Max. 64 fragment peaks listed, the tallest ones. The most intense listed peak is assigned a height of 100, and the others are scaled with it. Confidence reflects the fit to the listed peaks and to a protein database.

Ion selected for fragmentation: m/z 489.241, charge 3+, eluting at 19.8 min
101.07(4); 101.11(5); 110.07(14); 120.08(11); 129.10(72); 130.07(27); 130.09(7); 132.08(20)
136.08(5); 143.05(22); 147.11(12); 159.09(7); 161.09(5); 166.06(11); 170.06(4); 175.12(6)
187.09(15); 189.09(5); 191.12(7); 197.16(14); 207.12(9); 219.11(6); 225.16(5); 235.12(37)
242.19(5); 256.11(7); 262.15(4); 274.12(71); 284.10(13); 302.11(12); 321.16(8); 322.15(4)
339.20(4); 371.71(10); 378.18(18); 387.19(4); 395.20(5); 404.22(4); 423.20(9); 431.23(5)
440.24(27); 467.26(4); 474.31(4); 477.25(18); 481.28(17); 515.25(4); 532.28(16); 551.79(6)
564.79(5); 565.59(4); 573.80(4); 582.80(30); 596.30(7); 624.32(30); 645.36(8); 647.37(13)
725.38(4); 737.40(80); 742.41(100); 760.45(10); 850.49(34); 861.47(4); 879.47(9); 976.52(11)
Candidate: DWTSPHPLQQEK
Confidence in the match: 99%
Other possibilities: none
Formula: C65H96N18O21
Cleavages seen: 8 of 11
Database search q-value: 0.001
From protein: beta-N-acetylhexosaminidase (Amuc_1924, B2UNM1)
Residues: 24-35
Observed mass: 1464.701 Da
Fragment annotation: 147.11 (y1), 404.22 (y3), 532.28 (y4), 645.36 (y5), 742.41 (y6), 371.71 (y6^2+), 879.47 (y7), 440.24 (y7^2+), 976.52 (y8), 582.80 (y10^2+), 302.11 (b2), 129.10 (y1-H2O), 130.09 (y1-NH3), 387.19 (y3-NH3), 515.25 (y4-NH3), 725.38 (y6-NH3), 431.23 (y7-H2O^2+), 573.80 (y10-H2O^2+), 284.10 (b2-H2O), 274.12 (a2), 322.15 (int SPH), 339.20 (int PLQ), 423.20 (int TSPH), 467.26 (int PLQQ), 596.30 (int PLQQE), 101.07 (immonium Q), 101.11 (immonium K), 110.07 (immonium H), 159.09 (immonium W)

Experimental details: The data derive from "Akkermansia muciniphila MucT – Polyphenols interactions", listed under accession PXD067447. The sample was prepared from Akkermansia muciniphila ATCC BAA-835. Sample conditions: strain: MucT (ATCC BAA-835); material: cells; medium: basal medium; treatment: vehicle control; time: 21 h. The peptides come from proteins digested with trypsin. The instrument in this experiment was Orbitrap Exploris 480; ions were fragmented by HCD.